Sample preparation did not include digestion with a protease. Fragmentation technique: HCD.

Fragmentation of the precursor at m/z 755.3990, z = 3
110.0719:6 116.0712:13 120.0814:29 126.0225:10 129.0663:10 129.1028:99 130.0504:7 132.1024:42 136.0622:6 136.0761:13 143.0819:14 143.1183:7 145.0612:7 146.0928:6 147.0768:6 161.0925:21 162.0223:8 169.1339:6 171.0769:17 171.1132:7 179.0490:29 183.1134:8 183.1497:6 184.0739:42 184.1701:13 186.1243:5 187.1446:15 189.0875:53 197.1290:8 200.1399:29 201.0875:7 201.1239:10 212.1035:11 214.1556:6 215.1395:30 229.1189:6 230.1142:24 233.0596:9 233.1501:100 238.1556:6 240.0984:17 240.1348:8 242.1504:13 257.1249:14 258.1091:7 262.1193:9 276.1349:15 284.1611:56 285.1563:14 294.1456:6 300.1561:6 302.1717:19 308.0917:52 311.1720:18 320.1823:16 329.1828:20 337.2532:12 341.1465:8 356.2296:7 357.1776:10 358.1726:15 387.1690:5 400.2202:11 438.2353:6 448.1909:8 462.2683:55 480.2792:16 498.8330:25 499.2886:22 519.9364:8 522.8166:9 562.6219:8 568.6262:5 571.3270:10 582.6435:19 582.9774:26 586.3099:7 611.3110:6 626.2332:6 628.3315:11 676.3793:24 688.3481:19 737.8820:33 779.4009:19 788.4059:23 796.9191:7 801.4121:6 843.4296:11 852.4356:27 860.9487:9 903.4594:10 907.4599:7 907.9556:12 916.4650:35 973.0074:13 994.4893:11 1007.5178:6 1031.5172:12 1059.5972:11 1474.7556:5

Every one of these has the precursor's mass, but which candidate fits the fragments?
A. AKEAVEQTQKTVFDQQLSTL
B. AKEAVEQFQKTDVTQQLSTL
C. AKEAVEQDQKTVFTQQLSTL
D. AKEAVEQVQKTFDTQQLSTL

Candidate B, AKEAVEQFQKTDVTQQLSTL.

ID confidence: confident
Assignments: imm F (120.0814); y1 (132.1024); b2-NH3 (183.1134); b2 (200.1399); y2-H2O (215.1395); y2 (233.1501); internal-EAV (300.1561); y3-H2O (302.1717); b3-H2O (311.1720); y3 (320.1823); b3 (329.1828); internal-VEQ (357.1776); internal-TQQ (358.1726); b4 (400.2202); b5 (499.2886); b6-NH3 (611.3110); b6 (628.3315); b12++ (688.3481); b13++ (737.8820); b14-H2O++ (779.4009); b14++ (788.4059); b15-H2O++ (843.4296); b15++ (852.4356); b8 (903.4594); b16-H2O++ (907.4599); b16-NH3++ (907.9556); b16++ (916.4650); b17++ (973.0074); b18-H2O++ (1007.5178); b9 (1031.5172); b13 (1474.7556)